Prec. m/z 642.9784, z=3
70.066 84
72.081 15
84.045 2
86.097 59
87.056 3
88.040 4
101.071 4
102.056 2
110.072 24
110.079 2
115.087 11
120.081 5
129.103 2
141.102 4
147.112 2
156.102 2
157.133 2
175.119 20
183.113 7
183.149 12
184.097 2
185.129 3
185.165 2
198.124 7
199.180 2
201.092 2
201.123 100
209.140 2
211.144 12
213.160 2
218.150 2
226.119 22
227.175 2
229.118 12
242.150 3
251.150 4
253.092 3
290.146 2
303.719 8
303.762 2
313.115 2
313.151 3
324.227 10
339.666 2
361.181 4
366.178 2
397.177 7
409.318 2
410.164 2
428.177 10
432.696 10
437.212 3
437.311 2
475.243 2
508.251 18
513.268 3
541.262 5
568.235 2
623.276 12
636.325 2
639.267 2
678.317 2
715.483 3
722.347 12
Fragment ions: y1 +R at 175.119, y2 +D at 290.146, y3 +A at 361.181, y4 +F at 508.251, y5 +D at 623.276, y6 +V at 722.347, y11²⁺ at 636.325, b2 +DL at 229.118, b5 +PQS at 541.262, b6-NH3 at 639.267, a1 at 88.040, a2 at 201.123, a5 at 513.268, internal AI-CO at 157.133, internal LP-CO at 183.149, internal AI at 185.129, internal IV-CO at 185.165, internal PQ-CO at 198.124, internal LP at 211.144, internal IV at 213.160, internal PQ at 226.119, internal LH at 251.150, internal HD at 253.092, internal PQS at 313.151, internal DLH at 366.178, internal PQSD at 428.177, internal LHDA at 437.212, internal PQSDLH at 678.317, imm. P at 70.066, imm. V at 72.081, imm. Q-NH3 at 84.045, imm. L/I at 86.097, imm. Q at 101.071, imm. H at 110.072, imm. F at 120.081
Best candidate: DLPQSDLHDAIVDFADR (prob. 99%)
Elemental formula: C83H127N23O30
Calculated mass: 1925.9119 Da
Precursor error: +0.8 ppm
Share of listed intensity explained: 82%
Backbone bonds with an ion: 9 of 16
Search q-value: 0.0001
Precursor neutral mass: 1925.913 Da

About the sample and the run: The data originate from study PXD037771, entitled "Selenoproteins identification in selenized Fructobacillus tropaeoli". Sample organism: Fructobacillus tropaeoli. The sample: strain: CRL 2034; material: cell-free extract; medium: MRSf; time: 24 h growth; extract: size-exclusion chromatography selenium peak fraction, trypsin digest. Peptides were produced with trypsin as the protease. MS instrument: Q Exactive HF | fragmentation: HCD.